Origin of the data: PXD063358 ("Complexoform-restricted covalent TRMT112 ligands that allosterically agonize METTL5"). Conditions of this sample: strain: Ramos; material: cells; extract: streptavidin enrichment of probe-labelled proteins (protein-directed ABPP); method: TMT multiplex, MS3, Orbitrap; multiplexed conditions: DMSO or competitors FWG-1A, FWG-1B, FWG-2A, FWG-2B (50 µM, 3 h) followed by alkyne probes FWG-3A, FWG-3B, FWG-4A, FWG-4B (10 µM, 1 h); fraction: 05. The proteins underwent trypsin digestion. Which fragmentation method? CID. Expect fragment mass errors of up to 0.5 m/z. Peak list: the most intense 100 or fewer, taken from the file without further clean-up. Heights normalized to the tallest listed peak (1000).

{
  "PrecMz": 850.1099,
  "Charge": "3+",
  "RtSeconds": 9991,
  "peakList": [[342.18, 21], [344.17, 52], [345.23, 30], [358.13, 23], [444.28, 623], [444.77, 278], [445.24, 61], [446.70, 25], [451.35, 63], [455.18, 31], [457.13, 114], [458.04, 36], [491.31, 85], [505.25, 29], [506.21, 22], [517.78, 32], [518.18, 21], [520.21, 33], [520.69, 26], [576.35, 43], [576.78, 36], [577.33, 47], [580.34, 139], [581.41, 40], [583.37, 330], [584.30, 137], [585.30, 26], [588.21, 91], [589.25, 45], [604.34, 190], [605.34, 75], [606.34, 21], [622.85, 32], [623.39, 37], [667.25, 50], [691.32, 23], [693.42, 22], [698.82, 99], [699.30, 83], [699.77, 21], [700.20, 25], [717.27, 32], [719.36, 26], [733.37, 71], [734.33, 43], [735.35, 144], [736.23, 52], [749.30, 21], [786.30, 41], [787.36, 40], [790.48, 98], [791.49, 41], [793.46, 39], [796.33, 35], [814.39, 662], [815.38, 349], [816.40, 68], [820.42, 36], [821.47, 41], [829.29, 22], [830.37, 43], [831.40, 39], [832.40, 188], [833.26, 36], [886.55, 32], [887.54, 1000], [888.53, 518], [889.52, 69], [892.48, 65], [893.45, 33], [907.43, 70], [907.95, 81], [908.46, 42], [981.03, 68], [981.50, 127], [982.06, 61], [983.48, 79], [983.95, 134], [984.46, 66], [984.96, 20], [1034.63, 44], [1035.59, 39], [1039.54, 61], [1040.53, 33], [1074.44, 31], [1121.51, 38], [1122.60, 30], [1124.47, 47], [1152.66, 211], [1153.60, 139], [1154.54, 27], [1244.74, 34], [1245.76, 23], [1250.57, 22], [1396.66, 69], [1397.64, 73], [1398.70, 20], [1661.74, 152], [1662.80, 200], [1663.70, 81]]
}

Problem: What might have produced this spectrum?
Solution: EDPFVFIPEDDPLFPPIEK[TMTpro], near certain, 99%

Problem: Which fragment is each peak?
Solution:
| m/z | ion |
|---|---|
| 451.35 | y1 |
| 580.34 | y2 |
| 693.42 | y3 |
| 790.48 | y4 |
| 887.54 | y5 |
| 444.28 | y5^2 |
| 1034.63 | y6 |
| 1244.74 | y8 |
| 907.95 | y13^2 |
| 981.50 | y14^2 |
| 1152.66 | y17^2 |
| 342.18 | b3 |
| 588.21 | b5 |
| 735.35 | b6 |
| 1074.44 | b9 |
| 1661.74 | b14 |
| 717.27 | b6-H2O |
| 830.37 | b7-H2O |
| 581.41 | y2 13C |
| 589.25 | b5 13C |
| 736.23 | b6 13C |
| 791.49 | y4 13C |
| 888.53 | y5 13C |
| 1245.76 | y8 13C |

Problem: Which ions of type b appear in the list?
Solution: b3, b5, b6, b9 and b14.